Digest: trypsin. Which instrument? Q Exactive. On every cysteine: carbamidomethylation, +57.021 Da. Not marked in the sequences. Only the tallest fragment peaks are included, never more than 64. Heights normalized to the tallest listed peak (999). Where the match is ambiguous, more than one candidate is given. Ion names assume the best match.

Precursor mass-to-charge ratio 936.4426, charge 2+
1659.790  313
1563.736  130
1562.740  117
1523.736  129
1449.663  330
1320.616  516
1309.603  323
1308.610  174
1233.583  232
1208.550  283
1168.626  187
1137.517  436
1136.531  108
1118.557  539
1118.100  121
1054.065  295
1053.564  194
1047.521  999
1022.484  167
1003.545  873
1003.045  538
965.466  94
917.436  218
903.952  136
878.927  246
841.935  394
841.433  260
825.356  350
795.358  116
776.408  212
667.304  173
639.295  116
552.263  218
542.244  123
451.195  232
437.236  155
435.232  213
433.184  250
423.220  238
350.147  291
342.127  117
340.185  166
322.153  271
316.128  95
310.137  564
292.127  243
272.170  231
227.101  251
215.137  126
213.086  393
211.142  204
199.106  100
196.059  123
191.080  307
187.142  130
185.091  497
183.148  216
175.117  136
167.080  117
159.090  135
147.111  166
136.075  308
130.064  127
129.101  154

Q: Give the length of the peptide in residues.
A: 17 amino acid residues.

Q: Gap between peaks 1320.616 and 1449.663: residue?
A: The peaks are 129.047 apart, matching glutamate (E) with residue mass 129.043.

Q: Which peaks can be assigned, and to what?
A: y1+ +R at 175.117, y2+ +P at 272.170, y3+ +Y at 435.232, y6+ +PMI at 776.408, y9+ +PSS at 1047.521, y10+ +A at 1118.557, y11+ +D at 1233.583, y12+ +S at 1320.616, y13+ +E at 1449.663, y14+ +L at 1562.740, y15+ +P at 1659.790, y16++ +P at 878.927, b2+ +DP at 213.086, b3+ +P at 310.137, b4+ +L at 423.220, b5+ +E at 552.263, b6+ +S at 639.295, b8+ +DA at 825.356, b3-H2O+ at 292.127, a2+ at 185.091, int(PL-CO) at 183.148, int(PL) at 211.142, int(SPM) at 316.128, int(PLE) at 340.185, int(PPLE) at 437.236, int(PLESD) at 542.244, Y immonium at 136.075, y14+ isotope at 1563.736

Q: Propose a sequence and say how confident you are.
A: DPPLESDAPSSPMIYPR
Chance of being right: 0.99

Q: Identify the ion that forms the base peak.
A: The m/z 1047.521 peak is y9+, meaning the last 9 residues (PSSPMIYPR), charge 1+.

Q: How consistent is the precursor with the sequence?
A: The calculated m/z is 936.4458, so the error is -3.5 ppm.

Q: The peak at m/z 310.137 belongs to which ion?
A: You are looking at b3+ at m/z 310.137, which corresponds to the first 3 residues (DPP), charge 1+.